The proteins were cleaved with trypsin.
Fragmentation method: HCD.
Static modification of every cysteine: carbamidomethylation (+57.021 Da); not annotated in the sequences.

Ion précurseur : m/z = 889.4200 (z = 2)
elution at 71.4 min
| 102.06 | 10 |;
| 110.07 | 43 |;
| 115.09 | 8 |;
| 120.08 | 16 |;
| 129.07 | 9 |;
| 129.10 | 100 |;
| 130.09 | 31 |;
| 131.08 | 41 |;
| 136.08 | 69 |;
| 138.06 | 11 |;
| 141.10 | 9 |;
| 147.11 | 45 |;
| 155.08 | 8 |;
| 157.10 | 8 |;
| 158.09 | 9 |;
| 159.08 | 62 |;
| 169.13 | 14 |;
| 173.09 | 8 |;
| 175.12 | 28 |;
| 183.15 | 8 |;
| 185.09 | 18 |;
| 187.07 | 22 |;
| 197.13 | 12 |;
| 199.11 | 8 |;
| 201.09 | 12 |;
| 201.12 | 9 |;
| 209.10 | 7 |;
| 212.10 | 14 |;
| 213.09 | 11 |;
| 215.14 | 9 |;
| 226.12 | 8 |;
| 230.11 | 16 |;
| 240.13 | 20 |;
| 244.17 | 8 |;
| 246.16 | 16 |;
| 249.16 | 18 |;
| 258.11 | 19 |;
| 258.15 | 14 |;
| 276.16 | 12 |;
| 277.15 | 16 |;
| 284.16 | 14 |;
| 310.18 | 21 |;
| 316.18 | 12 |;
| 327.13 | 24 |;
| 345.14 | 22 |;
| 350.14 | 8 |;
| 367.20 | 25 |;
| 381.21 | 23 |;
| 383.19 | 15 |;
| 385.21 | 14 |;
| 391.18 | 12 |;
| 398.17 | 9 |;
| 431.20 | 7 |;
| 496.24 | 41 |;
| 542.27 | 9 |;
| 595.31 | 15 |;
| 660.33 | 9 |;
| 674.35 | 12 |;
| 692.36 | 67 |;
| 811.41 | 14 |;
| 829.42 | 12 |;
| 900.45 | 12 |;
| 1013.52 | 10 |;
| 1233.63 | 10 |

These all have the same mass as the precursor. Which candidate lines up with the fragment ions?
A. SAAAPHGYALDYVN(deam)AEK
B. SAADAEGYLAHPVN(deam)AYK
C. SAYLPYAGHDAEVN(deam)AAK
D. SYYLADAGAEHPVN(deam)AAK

Select B (SAADAEGYLAHPVN(deam)AYK). b and y ion matches: 4 for A, 11 for B, 2 for C and 1 for D.

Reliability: 0.99
Peak assignments: [(147.11, "y1"), (310.18, "y2"), (381.21, "y3"), (496.24, "y4"), (595.31, "y5"), (692.36, "y6"), (829.42, "y7"), (1233.63, "y11"), (159.08, "b2"), (230.11, "b3"), (345.14, "b4"), (129.10, "y1-H2O"), (130.09, "y1-NH3"), (212.10, "b3-H2O"), (327.13, "b4-H2O"), (398.17, "b5-H2O"), (131.08, "a2"), (169.13, "int PV-CO"), (173.09, "int AE-CO"), (187.07, "int AD"), (197.13, "int PV"), (201.09, "int AE"), (209.10, "int AH"), (249.16, "int YL-CO"), (258.11, "int AAD"), (277.15, "int YL"), (350.14, "int EGY"), (383.19, "int PVN(deam)A"), (102.06, "imm(E)"), (110.07, "imm(H)"), (136.08, "imm(Y)")]